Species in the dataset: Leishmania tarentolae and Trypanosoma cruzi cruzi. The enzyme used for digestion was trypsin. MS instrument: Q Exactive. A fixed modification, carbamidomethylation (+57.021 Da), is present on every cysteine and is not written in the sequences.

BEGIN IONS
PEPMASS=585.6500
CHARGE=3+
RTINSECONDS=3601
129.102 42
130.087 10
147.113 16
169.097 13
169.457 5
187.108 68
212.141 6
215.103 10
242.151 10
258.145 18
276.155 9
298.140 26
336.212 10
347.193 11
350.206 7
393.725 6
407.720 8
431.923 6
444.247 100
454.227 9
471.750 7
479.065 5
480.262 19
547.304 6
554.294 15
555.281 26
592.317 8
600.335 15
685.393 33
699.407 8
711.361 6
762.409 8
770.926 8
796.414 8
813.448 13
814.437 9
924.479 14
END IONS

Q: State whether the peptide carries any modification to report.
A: No.

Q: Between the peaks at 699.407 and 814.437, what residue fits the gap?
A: The spacing comes out at 115.030. That corresponds to aspartate (D), residue mass 115.027.

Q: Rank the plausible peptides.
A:
1. DVKKEVDQQLQPAEK (confident, 99%)

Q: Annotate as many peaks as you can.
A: 444.247 is y4 | 187.108 is a2 | 129.102 is y1-H2O | 685.393 is y6 | 298.140 is int. PAE | 555.281 is y5-NH3 | 258.145 is y2-H2O | 147.113 is y1 | 554.294 is y5-H2O | 600.335 is b5 | 924.479 is b8-H2O | 813.448 is y7 | 169.097 is int. PA | 347.193 is y3 | 130.087 is y1-NH3 | 242.151 is int. QL | 215.103 is b2 | 814.437 is b7 | 276.155 is y2 | 592.317 is b10++ | 699.407 is b6 | 796.414 is b7-H2O | 762.409 is y13-NH3++ | 407.720 is b7++ | 770.926 is y13++ | 471.750 is b8++ | 350.206 is b6++ | 547.304 is y14+++